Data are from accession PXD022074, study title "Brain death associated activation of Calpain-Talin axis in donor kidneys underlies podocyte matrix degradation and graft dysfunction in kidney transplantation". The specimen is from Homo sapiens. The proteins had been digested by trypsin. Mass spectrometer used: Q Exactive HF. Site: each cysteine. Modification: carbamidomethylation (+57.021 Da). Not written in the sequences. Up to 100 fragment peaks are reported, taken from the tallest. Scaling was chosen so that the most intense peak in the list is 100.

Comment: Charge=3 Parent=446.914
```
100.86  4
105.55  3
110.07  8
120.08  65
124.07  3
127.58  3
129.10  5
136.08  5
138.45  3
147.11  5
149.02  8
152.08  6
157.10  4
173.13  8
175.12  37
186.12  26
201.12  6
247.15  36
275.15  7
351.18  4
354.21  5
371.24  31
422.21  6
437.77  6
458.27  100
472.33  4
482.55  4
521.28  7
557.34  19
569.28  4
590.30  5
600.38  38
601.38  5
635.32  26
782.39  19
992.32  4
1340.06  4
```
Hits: {"NVHGINFVSPVR": "firm, 99%"}
Modified residues: none | Calculated mass: 1337.7204 Da | Intensity explained: 66% | Backbone bonds with an ion: 7 of 11 | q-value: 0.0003 | From protein: Dipeptidyl peptidase 1 (CTSC, P53634) | Protein positions: 239-250 | Order taken from the database: N1-H3, G4-I5, P10-V11
Assigned peaks:
* 175.12 = y1
* 371.24 = y3
* 186.12 = y3++
* 458.27 = y4
* 557.34 = y5
* 351.18 = b3
* 521.28 = b5
* 635.32 = b6
* 782.39 = b7
* 354.21 = y3-NH3
* 422.21 = int(HGIN)
* 110.07 = imm H
* 120.08 = imm F